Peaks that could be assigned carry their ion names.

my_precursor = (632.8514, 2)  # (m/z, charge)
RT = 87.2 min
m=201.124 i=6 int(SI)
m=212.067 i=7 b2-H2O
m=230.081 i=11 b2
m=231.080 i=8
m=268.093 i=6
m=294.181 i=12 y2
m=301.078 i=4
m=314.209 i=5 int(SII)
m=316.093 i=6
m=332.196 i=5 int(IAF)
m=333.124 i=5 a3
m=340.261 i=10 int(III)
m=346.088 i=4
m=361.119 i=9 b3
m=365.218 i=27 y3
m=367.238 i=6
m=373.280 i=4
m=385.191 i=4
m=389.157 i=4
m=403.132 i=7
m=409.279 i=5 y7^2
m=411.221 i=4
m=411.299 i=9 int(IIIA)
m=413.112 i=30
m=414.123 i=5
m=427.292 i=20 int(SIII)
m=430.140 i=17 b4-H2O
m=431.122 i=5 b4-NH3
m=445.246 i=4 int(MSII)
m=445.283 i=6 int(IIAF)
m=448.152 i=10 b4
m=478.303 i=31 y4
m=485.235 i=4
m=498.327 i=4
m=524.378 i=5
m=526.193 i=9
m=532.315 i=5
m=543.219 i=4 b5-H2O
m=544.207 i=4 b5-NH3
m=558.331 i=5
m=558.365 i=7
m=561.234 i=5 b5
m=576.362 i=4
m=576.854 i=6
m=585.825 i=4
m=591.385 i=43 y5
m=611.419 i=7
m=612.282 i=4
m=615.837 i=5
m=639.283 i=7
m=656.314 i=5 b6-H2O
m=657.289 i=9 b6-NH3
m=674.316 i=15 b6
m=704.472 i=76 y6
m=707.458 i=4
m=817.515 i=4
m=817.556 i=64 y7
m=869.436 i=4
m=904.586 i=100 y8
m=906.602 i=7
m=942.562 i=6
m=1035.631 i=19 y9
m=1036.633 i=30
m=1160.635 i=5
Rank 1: DNMSIIIIAFK - toss-up; alternatively DNMSLIIIAFK - toss-up

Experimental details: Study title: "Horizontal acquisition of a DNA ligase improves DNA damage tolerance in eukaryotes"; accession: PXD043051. organism=Adineta vaga. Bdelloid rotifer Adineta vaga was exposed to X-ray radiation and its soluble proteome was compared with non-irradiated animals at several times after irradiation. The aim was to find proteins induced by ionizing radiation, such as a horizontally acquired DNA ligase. Sample conditions: material: whole animal soluble protein extract. The digesting enzyme was trypsin. Instrument: timsTOF Pro.